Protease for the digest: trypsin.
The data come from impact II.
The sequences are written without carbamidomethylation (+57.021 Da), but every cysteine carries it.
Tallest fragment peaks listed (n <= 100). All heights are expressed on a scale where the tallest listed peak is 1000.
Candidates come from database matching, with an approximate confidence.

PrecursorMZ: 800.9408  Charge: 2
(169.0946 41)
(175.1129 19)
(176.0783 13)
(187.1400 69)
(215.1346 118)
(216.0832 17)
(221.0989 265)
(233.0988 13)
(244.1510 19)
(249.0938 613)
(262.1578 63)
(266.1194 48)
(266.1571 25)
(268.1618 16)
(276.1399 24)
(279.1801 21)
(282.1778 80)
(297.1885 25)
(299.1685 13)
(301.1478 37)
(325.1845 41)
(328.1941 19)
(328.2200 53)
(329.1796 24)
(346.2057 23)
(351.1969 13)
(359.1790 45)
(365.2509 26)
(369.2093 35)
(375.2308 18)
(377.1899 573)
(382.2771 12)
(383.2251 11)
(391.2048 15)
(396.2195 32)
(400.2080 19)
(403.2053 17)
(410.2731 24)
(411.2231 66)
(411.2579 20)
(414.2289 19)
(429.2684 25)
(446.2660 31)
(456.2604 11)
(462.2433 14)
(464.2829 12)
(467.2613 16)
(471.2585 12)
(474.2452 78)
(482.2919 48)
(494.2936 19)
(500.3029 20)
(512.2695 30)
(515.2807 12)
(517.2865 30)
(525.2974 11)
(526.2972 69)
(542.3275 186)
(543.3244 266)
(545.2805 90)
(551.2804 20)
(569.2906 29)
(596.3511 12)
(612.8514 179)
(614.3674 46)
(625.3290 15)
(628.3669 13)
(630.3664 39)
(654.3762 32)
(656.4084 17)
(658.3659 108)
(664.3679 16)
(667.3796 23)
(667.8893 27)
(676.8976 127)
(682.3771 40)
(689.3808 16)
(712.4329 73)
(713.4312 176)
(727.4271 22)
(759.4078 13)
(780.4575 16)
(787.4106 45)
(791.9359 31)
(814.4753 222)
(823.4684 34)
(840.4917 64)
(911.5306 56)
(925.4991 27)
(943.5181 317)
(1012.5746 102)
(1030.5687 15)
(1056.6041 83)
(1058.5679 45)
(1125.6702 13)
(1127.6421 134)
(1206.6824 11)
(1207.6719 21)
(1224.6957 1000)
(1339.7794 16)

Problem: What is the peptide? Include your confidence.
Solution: (pyro)-QHKPAIETGLPALSR - very high, 99%

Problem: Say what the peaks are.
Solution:
1224.6957,y12
249.0938,b2
377.1899,b3
943.5181,y9
543.3244,y5
221.0989,a2
814.4753,y8
612.8514,y12^2+
713.4312,y7
1127.6421,y11
676.8976,y13^2+
658.3659,b6
545.2805,b5
1056.6041,y10
474.2452,b4
526.2972,y5-NH3
411.2231,internal-PAIE
1058.5679,b10
787.4106,b7
359.1790,b3-H2O
791.9359,prec-H2O^2+
446.2660,y4
512.2695,internal-PAIET
517.2865,a5
569.2906,internal-PAIETG
925.4991,y9-H2O
667.8893,y13-H2O^2+
410.2731,internal-KPAI
1207.6719,y12-NH3
375.2308,y3
656.4084,y6
1030.5687,a10
1206.6824,y12-H2O